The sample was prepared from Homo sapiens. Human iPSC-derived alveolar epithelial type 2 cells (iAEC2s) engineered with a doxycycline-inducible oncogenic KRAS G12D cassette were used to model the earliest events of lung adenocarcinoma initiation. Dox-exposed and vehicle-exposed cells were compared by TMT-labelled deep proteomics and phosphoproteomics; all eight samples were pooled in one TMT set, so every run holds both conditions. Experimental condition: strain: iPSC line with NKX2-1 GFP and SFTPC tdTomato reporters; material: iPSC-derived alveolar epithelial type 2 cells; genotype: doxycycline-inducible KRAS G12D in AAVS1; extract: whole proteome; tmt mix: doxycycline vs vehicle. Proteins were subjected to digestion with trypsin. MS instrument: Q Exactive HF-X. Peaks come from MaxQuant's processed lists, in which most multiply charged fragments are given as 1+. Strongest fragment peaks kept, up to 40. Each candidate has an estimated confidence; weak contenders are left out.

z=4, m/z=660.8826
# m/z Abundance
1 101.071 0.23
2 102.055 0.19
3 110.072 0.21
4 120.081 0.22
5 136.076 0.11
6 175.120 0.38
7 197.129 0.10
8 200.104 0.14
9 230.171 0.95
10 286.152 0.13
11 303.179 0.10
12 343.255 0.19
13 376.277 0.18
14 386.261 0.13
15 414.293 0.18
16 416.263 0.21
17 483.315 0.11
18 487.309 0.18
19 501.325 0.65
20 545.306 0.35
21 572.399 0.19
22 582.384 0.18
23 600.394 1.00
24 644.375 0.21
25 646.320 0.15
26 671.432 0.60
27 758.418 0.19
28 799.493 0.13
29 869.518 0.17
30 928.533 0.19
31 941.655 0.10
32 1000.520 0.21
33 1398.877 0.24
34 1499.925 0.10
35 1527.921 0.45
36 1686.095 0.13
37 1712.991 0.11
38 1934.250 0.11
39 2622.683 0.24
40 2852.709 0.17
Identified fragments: 101.071 imm(Q), 102.055 imm(E), 175.120 y1, 200.104 AQ internal, 230.171 tag ion, 286.152 y2-17, 303.179 y2, 343.255 b1, 414.293 b2, 416.263 y3, 483.315 b3-18, 487.309 K[+229.1629]E internal, 501.325 b3, 545.306 y4, 572.399 a4, 582.384 b4-18, 600.394 b4, 644.375 y5, 671.432 b5, 758.418 y6, 799.493 b6, 869.518 b12-17^2, 928.533 b7, 1000.520 y8, 1398.877 b9, 1499.925 a10, 1527.921 b10, 1712.991 y12
Peptide: [+229.1629]-LASVAQELK[+229.1629]EINQNVEIQR (99%)
Chemical formula: C109[13C]8H200N30[15N]2O36 | Precursor mass error: +0.0 ppm | Explained intensity: 81% | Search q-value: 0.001 | From protein: Protein bicaudal D homolog 2 (BICD2, Q8TD16) | Protein positions: 142-160 | Order not fixed by the main ion series: L8-K9, N12-Q13